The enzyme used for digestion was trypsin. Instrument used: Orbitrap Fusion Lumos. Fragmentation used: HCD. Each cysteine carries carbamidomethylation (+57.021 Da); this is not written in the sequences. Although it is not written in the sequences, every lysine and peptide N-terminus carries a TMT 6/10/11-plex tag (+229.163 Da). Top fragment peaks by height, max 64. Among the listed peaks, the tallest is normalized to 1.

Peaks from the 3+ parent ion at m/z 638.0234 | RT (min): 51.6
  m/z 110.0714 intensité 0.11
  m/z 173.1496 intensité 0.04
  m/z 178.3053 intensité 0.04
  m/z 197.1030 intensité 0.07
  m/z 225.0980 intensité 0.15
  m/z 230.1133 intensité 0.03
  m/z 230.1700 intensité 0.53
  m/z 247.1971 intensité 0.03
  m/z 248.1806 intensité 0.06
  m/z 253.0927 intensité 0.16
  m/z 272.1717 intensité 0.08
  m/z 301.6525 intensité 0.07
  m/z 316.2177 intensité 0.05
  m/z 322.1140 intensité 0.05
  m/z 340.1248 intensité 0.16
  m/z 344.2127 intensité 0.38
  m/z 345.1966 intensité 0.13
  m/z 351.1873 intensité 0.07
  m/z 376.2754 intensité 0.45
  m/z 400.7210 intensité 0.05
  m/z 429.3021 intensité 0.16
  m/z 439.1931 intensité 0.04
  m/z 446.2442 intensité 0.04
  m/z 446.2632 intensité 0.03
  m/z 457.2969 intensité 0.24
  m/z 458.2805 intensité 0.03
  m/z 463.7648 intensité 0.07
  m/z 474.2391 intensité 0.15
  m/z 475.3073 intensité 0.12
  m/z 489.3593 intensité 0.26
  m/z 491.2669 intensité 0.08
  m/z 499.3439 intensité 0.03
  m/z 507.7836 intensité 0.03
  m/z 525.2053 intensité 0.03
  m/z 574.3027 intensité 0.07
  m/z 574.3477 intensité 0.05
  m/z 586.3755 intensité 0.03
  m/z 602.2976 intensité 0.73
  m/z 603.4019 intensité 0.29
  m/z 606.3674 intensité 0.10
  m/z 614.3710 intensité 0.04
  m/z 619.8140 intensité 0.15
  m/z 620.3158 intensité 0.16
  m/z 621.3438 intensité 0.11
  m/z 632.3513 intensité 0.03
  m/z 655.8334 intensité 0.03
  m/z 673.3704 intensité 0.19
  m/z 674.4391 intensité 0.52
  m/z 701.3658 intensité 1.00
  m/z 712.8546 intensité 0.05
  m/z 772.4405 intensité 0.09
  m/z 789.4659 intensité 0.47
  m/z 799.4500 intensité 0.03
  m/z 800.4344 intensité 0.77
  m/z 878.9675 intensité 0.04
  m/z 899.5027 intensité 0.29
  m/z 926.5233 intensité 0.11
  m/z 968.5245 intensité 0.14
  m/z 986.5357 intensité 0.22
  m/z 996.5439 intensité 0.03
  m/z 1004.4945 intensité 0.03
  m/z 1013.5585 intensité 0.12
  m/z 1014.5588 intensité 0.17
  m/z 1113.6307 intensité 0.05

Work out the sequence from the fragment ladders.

Precursor at m/z 638.0234 and 3+, hence neutral mass 1911.048 Da.

From a start of water plus a proton (19.018), the y ions read from the C-terminal end:
y1 376.2754: +357.2576 = K(+229.16)
y2 489.3593: +113.0839 = L/I
y3 603.4019: +114.0426 = N
y4 674.4391: +71.0372 = A
y5 789.4659: +115.0268 = D
y6 926.5233: +137.0574 = H
y7 1013.5585: +87.0352 = S
From the last y ion to the intact peptide (MH+): 898.50 = residues not identified by this step

b series, read from the N-terminus, starting from a proton (1.007):
b1 345.1966: +344.1893 = D with the terminal +229.16
b2 474.2391: +129.0425 = E
b3 602.2976: +128.0585 = Q
b4 701.3658: +99.0682 = V
b5 800.4344: +99.0686 = V
b6 899.5027: +99.0683 = V
b7 986.5357: +87.0330 = S

Matched peptide: DEQVVVSHDANLK. Calculated mass: 1911.047 Da. The masses do not tell L from I, so that choice is not read from the ladders.

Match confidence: 99%
Peak labels: 701.3658: b4 | 800.4344: b5 | 602.2976: b3 | 230.1700: intact tag | 674.4391: y4 | 789.4659: y5 | 376.2754: y1 | 899.5027: b6 | 603.4019: y3 | 489.3593: y2 | 986.5357: b7 | 673.3704: a4 | 253.0927: int. HD | 340.1248: int. SHD | 620.3158: b9++ M+1 | 619.8140: b9++ | 225.0980: int. SH | 474.2391: b2 | 968.5245: b7-H2O | 345.1966: b1 | 1013.5585: y7 | 926.5233: y6 | 110.0714: imm H | 772.4405: y5-NH3 | 463.7648: y6++ | 574.3027: a3 | 197.1030: int. SH-CO | 322.1140: int. SHD-H2O | 439.1931: int. VSHD | 446.2442: a2 | 632.3513: precursor-NH3+++ | 586.3755: y3-NH3